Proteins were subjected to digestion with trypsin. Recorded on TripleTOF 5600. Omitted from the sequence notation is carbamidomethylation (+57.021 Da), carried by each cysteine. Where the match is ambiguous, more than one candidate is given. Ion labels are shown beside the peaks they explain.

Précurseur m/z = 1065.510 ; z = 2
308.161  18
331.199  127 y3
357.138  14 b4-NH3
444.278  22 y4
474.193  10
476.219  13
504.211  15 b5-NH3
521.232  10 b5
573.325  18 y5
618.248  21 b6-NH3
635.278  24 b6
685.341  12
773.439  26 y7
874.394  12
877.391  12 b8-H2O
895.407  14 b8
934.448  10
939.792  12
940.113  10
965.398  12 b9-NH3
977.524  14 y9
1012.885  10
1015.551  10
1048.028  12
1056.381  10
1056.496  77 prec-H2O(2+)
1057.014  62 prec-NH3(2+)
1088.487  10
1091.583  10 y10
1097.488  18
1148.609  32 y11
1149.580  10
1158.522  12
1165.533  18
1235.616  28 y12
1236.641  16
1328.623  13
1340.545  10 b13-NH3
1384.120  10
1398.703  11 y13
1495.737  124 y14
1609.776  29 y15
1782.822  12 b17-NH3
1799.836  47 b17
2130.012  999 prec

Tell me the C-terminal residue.
K, lysine.

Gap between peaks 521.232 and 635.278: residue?
The step is 114.046; asparagine (N) has residue mass 114.043 and matches it.

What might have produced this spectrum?
QSTGFNPYSGNGFSLEIPSK, 0.99

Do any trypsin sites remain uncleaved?
Missed cleavages: none.

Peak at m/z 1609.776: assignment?
The ion at m/z 1609.776 is y15, corresponding to the last 15 residues (NPYSGNGFSLEIPSK), charge 1+.

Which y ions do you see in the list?
y3, y4, y5, y7, y9, y10, y11, y12, y13, y14 and y15.